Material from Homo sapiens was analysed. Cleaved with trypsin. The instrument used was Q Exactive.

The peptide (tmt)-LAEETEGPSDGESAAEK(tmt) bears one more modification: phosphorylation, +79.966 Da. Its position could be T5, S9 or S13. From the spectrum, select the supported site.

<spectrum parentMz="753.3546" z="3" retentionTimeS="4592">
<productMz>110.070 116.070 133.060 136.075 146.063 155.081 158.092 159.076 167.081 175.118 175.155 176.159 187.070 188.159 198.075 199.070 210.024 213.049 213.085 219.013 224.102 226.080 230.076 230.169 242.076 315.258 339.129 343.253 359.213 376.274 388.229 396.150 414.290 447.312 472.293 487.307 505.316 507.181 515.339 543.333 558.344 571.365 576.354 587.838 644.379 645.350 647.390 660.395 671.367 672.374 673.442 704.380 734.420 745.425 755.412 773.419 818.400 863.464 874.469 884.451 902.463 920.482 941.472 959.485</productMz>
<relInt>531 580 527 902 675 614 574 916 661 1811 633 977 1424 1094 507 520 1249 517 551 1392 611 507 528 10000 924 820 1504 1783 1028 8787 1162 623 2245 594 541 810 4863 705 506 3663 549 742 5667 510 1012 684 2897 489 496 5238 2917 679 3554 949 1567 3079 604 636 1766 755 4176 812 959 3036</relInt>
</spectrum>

The modified residue is S9: (tmt)-LAEETEGPS(ph)DGESAAEK(tmt). Agreement with b5 at 773.419 and b7 at 959.485 is found for S9 but not for T5. Fits S9, not S13: y5 at 734.420, y6 at 863.464 and y7 at 920.482.

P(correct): 0.99
Fragment ions:
376.274,y1 +K(tmt)
505.316,y2 +E
576.354,y3 +A
647.390,y4 +A
734.420,y5 +S
863.464,y6 +E
920.482,y7 +G
343.253,b1 +(tmt)-L
414.290,b2 +A
543.333,b3 +E
672.374,b4 +E
773.419,b5 +T
902.463,b6 +E
959.485,b7 +G
487.307,y2-H2O
558.344,y3-H2O
755.412,b5-H2O
884.451,b6-H2O
941.472,b7-H2O
315.258,a1
515.339,a3
644.379,a4
745.425,a5
874.469,a6
155.081,GP internal
159.076,SA internal
187.070,EG internal
230.169,whole tag